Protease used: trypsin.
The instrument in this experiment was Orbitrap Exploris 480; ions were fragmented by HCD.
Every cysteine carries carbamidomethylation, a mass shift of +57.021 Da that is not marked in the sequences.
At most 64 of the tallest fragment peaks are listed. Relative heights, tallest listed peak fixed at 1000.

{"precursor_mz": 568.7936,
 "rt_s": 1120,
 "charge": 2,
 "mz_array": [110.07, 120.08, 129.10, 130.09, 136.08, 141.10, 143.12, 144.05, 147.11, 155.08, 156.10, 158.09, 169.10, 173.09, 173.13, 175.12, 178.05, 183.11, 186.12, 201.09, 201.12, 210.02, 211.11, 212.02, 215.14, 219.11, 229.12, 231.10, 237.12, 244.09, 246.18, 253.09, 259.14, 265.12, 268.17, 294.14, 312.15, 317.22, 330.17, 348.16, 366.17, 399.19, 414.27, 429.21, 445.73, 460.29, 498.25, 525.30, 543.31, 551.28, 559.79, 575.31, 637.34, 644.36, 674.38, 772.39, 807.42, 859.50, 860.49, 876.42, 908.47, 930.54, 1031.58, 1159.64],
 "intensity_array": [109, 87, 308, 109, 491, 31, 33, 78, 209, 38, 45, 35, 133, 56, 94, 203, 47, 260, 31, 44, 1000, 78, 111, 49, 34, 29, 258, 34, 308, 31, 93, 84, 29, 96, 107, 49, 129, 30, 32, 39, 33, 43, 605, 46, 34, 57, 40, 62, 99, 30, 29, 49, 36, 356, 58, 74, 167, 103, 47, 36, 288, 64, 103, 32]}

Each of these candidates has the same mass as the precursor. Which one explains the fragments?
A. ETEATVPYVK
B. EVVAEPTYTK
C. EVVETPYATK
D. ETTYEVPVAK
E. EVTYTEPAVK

E, peptide EVTYTEPAVK.

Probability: 99%
Peak labels: 129.10 -> y1-H2O; 130.09 -> y1-NH3; 136.08 -> immonium Y; 141.10 -> PA-CO internal; 147.11 -> y1; 169.10 -> PA internal; 201.12 -> a2; 211.11 -> b2-H2O; 229.12 -> b2; 231.10 -> TE internal; 237.12 -> TY-CO internal; 246.18 -> y2; 265.12 -> TY internal; 268.17 -> PAV internal; 312.15 -> b3-H2O; 317.22 -> y3; 330.17 -> b3; 399.19 -> TEPA internal; 414.27 -> y4; 445.73 -> y8-H2O²⁺; 525.30 -> y5-H2O; 543.31 -> y5; 559.79 -> p-H2O²⁺; 644.36 -> y6; 807.42 -> y7; 908.47 -> y8